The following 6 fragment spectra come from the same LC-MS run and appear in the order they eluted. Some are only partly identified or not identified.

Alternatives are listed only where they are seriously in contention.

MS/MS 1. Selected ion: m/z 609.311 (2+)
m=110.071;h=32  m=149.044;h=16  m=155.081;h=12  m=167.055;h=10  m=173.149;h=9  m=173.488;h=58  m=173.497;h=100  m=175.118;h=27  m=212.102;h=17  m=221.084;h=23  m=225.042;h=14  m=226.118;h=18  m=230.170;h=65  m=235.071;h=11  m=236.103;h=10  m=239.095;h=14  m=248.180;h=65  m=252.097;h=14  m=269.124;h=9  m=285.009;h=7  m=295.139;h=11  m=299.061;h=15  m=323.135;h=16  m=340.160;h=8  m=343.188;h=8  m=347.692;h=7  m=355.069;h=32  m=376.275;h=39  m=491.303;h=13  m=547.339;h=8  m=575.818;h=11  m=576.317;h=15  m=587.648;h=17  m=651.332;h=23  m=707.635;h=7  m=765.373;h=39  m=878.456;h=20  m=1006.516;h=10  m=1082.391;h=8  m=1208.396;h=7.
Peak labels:
- 230.170: cleaved tag
- 376.275: y_1+
- 765.373: y_4+
- 651.332: y_3+
- 878.456: y_5+
- 226.118: internal PGA
- 212.102: b_2+
- 323.135: b_4-NH3+
- 252.097: b_3-NH3+
- 491.303: y_2+
- 1006.516: y_7+
- 269.124: b_3+
- 340.160: b_4+
Match: NPGALNC(+57.02)DK(+229.16)
Confidence: near certain, 99%
Matched intensity: 34% | Bond coverage: 7 of 8 | Neutral mass: 1216.607 Da | Order taken from the database: N1-P2

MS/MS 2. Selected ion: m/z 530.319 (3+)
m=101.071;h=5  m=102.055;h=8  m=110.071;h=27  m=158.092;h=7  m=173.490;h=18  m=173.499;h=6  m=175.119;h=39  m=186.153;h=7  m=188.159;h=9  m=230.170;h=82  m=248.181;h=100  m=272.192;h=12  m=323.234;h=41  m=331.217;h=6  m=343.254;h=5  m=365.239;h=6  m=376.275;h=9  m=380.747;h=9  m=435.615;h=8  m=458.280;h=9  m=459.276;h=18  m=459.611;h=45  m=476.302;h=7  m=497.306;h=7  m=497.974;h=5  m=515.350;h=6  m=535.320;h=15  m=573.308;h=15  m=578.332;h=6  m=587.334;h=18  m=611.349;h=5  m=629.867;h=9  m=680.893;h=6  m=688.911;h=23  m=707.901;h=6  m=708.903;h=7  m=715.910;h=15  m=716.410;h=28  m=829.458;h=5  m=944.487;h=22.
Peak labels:
- 230.170: cleaved tag
- 323.234: y_3++
- 175.119: y_1+
- 944.487: b_6+
- 587.334: b_3+
- 459.276: b_2+
- 380.747: y_4++
- 629.867: y_8++
- 102.055: imm(E)
- 158.092: y_1-NH3+
- 515.350: y_2-NH3+
- 331.217: b_1+
- 101.071: imm(Q)
- 829.458: b_5+
Match: (+229.16)-TQQLEDLK(+229.16)R
Confidence: near certain, 99%
Matched intensity: 40% | Bond coverage: 6 of 8 | Neutral mass: 1587.935 Da | Termini: one end was not made by the enzyme | Order taken from the database: L4-E5, L7-K8

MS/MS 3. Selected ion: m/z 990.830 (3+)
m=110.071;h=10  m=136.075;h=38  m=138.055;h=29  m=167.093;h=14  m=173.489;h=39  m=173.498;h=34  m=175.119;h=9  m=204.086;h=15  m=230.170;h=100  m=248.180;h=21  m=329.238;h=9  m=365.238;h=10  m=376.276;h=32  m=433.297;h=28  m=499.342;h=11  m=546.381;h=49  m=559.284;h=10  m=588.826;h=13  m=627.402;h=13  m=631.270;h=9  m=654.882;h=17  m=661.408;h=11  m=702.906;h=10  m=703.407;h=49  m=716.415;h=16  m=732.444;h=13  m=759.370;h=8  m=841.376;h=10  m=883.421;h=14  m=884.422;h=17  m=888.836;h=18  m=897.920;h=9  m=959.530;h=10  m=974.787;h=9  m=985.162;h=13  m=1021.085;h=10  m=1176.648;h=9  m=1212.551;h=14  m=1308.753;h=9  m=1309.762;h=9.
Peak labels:
- 230.170: cleaved tag
- 546.381: y_3+
- 136.075: imm(Y)
- 376.276: y_1+
- 433.297: y_2+
- 588.826: y_8-H2O++
- 661.408: y_4+
- 1176.648: y_8-H2O+
Match: (+229.16)-ATTVTC(+57.02)TRFTDEYQLYEDIGK(+229.16) as its M+1 isotope
Confidence: toss-up, 45%
Other contenders: (+229.16)-ATTVTC(+57.02)TRFTDEYQ(+0.98)LYEDIGK(+229.16) [long shot, 35%]; none of these [long shot, 20%]
Neutral mass: 2969.468 Da (M+1 peak)

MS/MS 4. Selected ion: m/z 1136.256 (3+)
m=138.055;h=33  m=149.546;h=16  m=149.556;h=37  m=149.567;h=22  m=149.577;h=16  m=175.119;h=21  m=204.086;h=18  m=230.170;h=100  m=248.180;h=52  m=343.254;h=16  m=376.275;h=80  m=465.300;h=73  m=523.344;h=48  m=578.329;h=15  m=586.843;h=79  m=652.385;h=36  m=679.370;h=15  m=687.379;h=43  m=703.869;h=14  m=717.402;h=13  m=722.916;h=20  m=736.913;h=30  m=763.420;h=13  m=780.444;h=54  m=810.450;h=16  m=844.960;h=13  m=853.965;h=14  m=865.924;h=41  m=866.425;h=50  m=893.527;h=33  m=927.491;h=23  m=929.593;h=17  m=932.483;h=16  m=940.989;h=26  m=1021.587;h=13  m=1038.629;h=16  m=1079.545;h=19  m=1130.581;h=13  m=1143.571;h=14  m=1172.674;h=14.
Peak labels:
- 230.170: cleaved tag
- 376.275: y_1+
- 465.300: b_4++
- 780.444: y_4+
- 523.344: y_2+
- 652.385: y_3+
- 893.527: y_5+
- 940.989: b_13++
- 929.593: b_4+
- 1130.581: precursor-NH3+++
- 1021.587: y_6+
- 763.420: y_4-NH3+
Match: (+229.16)-K(+229.16)RADGANS(+27.99)NVFSM(+15.99)FEQTQIQEFK(+229.16)
Confidence: long shot, 20%
Other contenders: (+229.16)-K(+229.16)RADGANSNVFS(+27.99)M(+15.99)FEQTQIQEFK(+229.16) [long shot, 20%]; none of these [toss-up, 60%]
Neutral mass: 3405.746 Da

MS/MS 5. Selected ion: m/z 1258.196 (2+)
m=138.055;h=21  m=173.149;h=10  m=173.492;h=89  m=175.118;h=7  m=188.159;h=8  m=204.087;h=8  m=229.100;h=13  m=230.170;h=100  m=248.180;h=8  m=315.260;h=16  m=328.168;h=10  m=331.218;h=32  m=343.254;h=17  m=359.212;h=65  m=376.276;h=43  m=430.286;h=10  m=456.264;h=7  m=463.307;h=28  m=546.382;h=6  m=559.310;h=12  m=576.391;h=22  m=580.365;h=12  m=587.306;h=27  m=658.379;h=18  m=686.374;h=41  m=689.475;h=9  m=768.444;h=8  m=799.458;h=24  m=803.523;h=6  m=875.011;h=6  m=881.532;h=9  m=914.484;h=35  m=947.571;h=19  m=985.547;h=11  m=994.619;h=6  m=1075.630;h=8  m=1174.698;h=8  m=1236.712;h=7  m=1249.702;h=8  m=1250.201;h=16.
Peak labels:
- 230.170: cleaved tag
- 359.212: b_1+
- 376.276: y_1+
- 686.374: b_4+
- 914.484: b_6+
- 331.218: a_1+
- 463.307: y_2+
- 587.306: b_3+
- 799.458: b_5+
- 576.391: y_3+
- 947.571: y_7+
- 658.379: a_4+
- 229.100: internal PM
- 559.310: a_3+
- 328.168: internal PMV
- 689.475: y_4+
- 1075.630: y_8+
- 1174.698: y_9+
- 456.264: b_2+
- 803.523: y_5+
Match: (+229.16)-EPMVIN(+0.98)GIQEVQGSNILSK(+229.16)
Confidence: very likely, 90%
Matched intensity: 65% | Bond coverage: 14 of 18 | Neutral mass: 2514.377 Da | Order taken from the database: G7-E10, G13-S14

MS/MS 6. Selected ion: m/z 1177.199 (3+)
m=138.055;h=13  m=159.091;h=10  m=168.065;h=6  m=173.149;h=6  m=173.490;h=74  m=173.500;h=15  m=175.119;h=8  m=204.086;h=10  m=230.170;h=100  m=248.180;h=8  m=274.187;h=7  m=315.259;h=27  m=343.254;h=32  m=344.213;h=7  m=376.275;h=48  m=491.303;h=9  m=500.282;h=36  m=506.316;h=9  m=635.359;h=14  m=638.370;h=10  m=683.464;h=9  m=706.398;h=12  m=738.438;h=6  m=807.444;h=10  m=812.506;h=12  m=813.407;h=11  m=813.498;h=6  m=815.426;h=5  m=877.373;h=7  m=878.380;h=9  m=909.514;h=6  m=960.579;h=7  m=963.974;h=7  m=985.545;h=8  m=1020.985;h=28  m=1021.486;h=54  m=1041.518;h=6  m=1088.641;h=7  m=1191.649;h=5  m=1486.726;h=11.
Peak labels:
- 230.170: cleaved tag
- 500.282: y_4+
- 813.407: b_5+
- 159.091: imm(W)
- 175.119: y_1+
- 344.213: b_1+
- 274.187: y_2+
- 1041.518: b_7+
- 815.426: y_7+
Match: (+229.16)-NPWGEVEWTGQWNDNC(+57.02)PNWNTVDPEVR as its M+1 isotope
Confidence: likely, 80%
Other contenders: none of these [long shot, 20%]
Neutral mass: 3528.575 Da (M+1 peak)

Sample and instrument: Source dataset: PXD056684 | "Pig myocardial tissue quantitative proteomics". The sample was prepared from Sus scrofa domesticus. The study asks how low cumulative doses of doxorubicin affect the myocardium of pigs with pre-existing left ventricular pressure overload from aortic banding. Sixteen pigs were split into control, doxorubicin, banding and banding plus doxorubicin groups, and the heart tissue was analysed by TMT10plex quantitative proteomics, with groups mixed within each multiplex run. Recorded for this sample: strain: Large White; material: myocardial tissue. The proteins had been digested by trypsin. Data were collected with HCD fragmentation on Orbitrap Fusion.